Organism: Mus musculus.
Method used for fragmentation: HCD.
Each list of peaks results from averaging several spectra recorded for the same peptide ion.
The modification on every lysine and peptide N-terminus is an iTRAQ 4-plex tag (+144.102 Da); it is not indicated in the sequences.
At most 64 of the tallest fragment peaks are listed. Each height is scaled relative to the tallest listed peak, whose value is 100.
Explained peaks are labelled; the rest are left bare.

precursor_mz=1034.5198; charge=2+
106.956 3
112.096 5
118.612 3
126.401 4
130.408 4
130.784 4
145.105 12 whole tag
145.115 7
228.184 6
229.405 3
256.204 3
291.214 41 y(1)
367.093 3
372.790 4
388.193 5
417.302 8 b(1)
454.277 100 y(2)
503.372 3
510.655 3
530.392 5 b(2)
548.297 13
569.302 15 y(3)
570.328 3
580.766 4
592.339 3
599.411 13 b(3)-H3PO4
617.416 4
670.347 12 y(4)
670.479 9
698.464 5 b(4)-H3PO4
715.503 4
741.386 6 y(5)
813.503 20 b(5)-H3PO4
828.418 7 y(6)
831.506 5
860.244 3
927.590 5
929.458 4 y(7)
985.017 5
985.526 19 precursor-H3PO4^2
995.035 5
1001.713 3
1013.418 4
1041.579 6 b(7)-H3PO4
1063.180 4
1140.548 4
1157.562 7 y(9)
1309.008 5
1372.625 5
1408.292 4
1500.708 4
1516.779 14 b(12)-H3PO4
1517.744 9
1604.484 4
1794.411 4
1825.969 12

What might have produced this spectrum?
KLS(+79.97)VDNNTSATDYK
Match probability: 99%

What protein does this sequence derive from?
Supervillin (Svil, Q8K4L3), residues 855 to 868.

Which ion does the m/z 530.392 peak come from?
The identity of the m/z 530.392 peak is b(2): the first 2 residues (KL), charge 1+.

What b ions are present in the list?
b1 and b2.

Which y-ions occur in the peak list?
y1, y2, y3, y4, y5, y6, y7 and y9.